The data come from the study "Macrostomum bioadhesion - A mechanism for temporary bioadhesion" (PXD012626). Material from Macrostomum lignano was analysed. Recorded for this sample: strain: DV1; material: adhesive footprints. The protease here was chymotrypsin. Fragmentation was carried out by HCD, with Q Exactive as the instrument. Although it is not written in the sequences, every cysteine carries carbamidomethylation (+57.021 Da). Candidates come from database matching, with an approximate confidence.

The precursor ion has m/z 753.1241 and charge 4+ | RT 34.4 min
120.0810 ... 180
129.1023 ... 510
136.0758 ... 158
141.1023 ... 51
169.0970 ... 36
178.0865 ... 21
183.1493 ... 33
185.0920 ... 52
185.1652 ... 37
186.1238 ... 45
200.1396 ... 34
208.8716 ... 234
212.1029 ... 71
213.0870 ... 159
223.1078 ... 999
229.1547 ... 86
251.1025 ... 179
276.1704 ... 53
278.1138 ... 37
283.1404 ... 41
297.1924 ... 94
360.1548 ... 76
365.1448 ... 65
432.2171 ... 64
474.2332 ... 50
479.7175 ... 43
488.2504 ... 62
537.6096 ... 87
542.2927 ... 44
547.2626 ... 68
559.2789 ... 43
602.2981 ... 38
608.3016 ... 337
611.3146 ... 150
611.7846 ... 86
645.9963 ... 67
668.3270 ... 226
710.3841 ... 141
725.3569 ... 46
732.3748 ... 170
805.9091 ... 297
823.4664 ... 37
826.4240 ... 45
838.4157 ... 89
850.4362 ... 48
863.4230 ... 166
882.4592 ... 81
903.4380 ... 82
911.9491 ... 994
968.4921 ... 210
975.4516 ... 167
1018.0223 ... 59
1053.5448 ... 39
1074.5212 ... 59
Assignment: SYNPAKENAVLPDFKLETECPRRQF (very strong, 99%)
Molecular formula: C133H205N37O41S
Mass error: -4.7 ppm
Cleavages seen: 13 of 24
Neutral mass: 3008.467 Da
Fragment assignments:
m/z 120.0810: imm(F)
m/z 136.0758: imm(Y)
m/z 141.1023: int(PA-CO)
m/z 169.0970: int(PA)
m/z 185.0920: int(PD-CO)
m/z 200.1396: int(AK)
m/z 212.1029: int(NP)
m/z 213.0870: int(PD)
m/z 223.1078: a(2)
m/z 251.1025: b(2)
m/z 276.1704: int(FK)
m/z 278.1138: int(YN)
m/z 283.1404: int(NPA)
m/z 297.1924: int(PAK)
m/z 360.1548: int(PDF)
m/z 365.1448: b(3)
m/z 432.2171: y(6)++
m/z 479.7175: b(9)-NH3++
m/z 488.2504: int(PDFK)
m/z 537.6096: y(12)+++
m/z 547.2626: y(8)++
m/z 608.3016: y(14)+++
m/z 611.3146: int(PAKENA)
m/z 611.7846: y(9)++
m/z 645.9963: y(15)+++
m/z 668.3270: y(10)++
m/z 732.3748: y(11)++
m/z 805.9091: y(12)++
m/z 826.4240: y(20)+++
m/z 863.4230: y(6)
m/z 882.4592: y(22)+++
m/z 903.4380: y(14)-NH3++
m/z 911.9491: y(14)++
m/z 968.4921: y(15)++
m/z 975.4516: b(9)
m/z 1018.0223: y(16)++
m/z 1053.5448: y(17)++
m/z 1074.5212: b(10)